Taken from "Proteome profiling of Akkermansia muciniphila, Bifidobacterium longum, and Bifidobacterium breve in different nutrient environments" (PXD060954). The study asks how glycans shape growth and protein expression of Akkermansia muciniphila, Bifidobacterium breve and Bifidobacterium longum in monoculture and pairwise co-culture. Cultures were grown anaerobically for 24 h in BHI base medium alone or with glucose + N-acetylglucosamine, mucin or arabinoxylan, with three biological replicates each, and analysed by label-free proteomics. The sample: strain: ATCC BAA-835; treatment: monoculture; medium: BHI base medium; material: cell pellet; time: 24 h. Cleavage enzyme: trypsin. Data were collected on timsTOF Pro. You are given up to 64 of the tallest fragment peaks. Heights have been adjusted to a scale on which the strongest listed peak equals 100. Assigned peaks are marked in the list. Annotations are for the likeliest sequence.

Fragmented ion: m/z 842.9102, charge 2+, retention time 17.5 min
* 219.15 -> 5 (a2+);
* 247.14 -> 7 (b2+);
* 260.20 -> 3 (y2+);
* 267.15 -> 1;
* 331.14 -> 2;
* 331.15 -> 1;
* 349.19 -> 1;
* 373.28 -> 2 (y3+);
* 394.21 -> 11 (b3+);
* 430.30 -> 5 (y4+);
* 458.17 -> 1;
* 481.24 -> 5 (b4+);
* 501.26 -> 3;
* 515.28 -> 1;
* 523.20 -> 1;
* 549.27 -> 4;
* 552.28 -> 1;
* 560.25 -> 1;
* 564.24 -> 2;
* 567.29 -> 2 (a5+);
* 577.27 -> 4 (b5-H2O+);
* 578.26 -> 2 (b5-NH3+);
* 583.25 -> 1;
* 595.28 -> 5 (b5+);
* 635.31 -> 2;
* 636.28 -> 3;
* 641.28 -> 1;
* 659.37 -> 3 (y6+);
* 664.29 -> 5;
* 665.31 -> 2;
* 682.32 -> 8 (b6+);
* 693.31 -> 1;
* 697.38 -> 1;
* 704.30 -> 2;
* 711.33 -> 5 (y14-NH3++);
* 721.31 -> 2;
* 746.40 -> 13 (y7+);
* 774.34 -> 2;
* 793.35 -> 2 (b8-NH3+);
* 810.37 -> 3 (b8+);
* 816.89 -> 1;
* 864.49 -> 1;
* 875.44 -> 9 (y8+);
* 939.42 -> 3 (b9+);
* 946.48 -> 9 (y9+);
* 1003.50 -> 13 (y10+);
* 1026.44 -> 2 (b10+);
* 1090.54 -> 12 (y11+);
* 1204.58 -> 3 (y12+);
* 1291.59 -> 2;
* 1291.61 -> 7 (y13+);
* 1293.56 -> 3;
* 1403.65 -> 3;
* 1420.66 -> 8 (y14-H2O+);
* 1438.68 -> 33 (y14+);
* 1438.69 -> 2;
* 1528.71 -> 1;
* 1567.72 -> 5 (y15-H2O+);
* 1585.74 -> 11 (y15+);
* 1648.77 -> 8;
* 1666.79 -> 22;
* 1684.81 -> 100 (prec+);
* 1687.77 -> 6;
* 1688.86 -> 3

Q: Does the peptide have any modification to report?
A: No.

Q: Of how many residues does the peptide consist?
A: The peptide has 16 residues.

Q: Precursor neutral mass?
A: 1683.806 Da, which is the difference m/z − 1.00728 multiplied by 2.

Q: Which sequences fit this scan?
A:
* VFFSNSGAESNDGLIK, probability 0.99

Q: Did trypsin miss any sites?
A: The peptide contains none.

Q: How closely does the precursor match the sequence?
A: The error is -2.7 ppm relative to the theoretical m/z of 842.9125.

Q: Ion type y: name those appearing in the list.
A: y2, y3, y4, y6, y7, y8, y9, y10, y11, y12, y13, y14 and y15.

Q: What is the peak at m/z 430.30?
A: m/z 430.30: y4+, the last 4 residues (GLIK), charge 1+.